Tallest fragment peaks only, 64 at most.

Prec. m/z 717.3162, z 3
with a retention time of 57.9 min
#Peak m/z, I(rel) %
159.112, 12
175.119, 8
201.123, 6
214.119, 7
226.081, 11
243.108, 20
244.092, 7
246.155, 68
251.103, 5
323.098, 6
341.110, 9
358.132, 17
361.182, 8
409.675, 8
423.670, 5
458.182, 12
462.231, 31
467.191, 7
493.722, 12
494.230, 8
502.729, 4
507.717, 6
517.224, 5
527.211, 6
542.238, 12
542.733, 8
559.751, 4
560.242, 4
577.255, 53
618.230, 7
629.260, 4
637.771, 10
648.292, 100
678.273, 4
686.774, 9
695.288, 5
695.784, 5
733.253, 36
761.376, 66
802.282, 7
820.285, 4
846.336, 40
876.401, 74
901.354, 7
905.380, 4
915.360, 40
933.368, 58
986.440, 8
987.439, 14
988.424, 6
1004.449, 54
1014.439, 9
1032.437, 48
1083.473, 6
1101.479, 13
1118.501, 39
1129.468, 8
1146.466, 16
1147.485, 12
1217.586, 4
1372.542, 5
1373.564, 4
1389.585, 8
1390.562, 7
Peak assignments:
175.119 y1
246.155 y2
361.182 y3
462.231 y4
577.255 y5
648.292 y6
761.376 y7
876.401 y8
1004.449 y9
502.729 y9^2
1118.501 y10
559.751 y10^2
1217.586 y11
618.230 b5
733.253 b6
846.336 b7
423.670 b7^2
933.368 b8
467.191 b8^2
1032.437 b9
1146.466 b10
637.771 b11^2
1389.585 b12
695.288 b12^2
988.424 b18^2
986.440 y9-18
987.439 y9-17
493.722 y9-18^2
494.230 y9-17^2
1101.479 y10-17
358.132 b6-18^2
915.360 b8-18
458.182 b8-18^2
1014.439 b9-18
507.717 b9-18^2
1129.468 b10-17
629.260 b11-17^2
1372.542 b12-17
686.774 b12-17^2
905.380 a8
201.123 int(LS)
214.119 int(VN)
243.108 int(NQ)
244.092 int(QD)
695.784 b12^2 13C
Peptide: GDRC(cam)EDLSVNQDLADTDAR (confident, 99%)
Monoisotopic mass: 2148.9342 Da | Precursor mass error: -3.4 ppm | Intensity explained: 87% | Measured neutral mass: 2148.927 Da | Stretches of unproven order: G1-E5

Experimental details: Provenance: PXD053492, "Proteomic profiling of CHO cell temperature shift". In terms of species, the sample is from Cricetulus griseus. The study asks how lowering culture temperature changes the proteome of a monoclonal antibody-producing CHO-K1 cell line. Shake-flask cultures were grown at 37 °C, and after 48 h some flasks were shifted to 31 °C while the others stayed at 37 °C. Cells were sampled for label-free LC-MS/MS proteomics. Sample conditions: strain: CHO-K1 (monoclonal antibody producing); material: cells; medium: SFM-II; treatment: temperature shift to 31 °C. Proteolysis was carried out with trypsin. Instrument: Orbitrap Eclipse; fragmentation: HCD.